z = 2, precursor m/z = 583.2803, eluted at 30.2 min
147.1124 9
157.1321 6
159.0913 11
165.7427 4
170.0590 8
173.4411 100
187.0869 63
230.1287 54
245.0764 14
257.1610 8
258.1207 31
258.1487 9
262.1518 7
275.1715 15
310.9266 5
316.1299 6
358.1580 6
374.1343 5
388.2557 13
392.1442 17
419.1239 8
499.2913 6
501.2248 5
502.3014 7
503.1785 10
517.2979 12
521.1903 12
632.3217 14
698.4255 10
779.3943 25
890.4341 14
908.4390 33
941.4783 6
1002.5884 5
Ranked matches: {"AWEFDELQK": 0.99}
Mods: none | Molecular formula: C54H76N12O17 | Calculated mass: 1164.5451 Da | Stretches of unproven order: A1-W2
Explained peaks:
y1: 147.1124
y2: 275.1715
y3: 388.2557
y4: 517.2979
y5: 632.3217
y6: 779.3943
y7: 908.4390
b2: 258.1207
y2-18: 257.1610
y2-17: 258.1487
y4-18: 499.2913
y7-18: 890.4341
a2: 230.1287
int DE: 245.0764
int WE: 316.1299
int DEL: 358.1580
int EFD-18: 374.1343
int EFD: 392.1442
int EFDE: 521.1903
W immonium: 159.0913

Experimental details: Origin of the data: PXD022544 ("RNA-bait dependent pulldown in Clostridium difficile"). The origin of the sample is Clostridioides difficile 630. Recorded for this sample: strain: 630; material: cell lysate; extract: RNA-bait pull-down eluate (streptavidin beads). Digestion was done with trypsin. Precursors were fragmented using HCD; instrument: Orbitrap Fusion.